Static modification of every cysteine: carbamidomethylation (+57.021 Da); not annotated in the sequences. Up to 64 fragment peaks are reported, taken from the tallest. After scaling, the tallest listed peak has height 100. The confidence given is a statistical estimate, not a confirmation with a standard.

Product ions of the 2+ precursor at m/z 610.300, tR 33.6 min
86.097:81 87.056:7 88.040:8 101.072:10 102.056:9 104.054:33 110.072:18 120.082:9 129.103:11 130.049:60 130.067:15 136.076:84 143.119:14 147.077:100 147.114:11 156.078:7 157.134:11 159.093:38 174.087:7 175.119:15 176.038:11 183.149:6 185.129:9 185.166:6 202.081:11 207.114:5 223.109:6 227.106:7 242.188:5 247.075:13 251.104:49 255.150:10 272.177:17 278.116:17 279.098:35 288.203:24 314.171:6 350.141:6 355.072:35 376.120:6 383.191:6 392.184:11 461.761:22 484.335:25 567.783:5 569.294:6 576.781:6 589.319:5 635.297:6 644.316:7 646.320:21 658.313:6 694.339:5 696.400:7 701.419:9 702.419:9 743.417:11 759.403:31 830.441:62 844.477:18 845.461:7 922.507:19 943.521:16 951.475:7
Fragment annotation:
175.12: y1 +R
288.20: y2 +L
743.42: y6
844.48: y7 +T
176.04: b1 +[+27.9949]-M[+15.9949]
247.08: b2 +A
376.12: b3 +E
86.10: L/I immonium
102.06: E immonium
104.05: M immonium
Match: [+27.9949]-M[+15.9949]AETCVPVLR (weak)
Observed mass: 1218.585 Da

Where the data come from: Sampled organism(s): Homo sapiens. Pediatric focal segmental glomerulosclerosis patients were compared by steroid response to find proteins and pathways linked to steroid resistance. Formalin-fixed paraffin-embedded renal biopsies from steroid-sensitive and steroid-resistant patients were profiled by label-free LC-MS/MS proteomics. Experimental condition: material: kidney biopsy, formalin-fixed paraffin-embedded; clinical group: focal segmental glomerulosclerosis (children). Proteins were cut into peptides with trypsin. MS2 spectra: HCD, acquired on Q Exactive HF.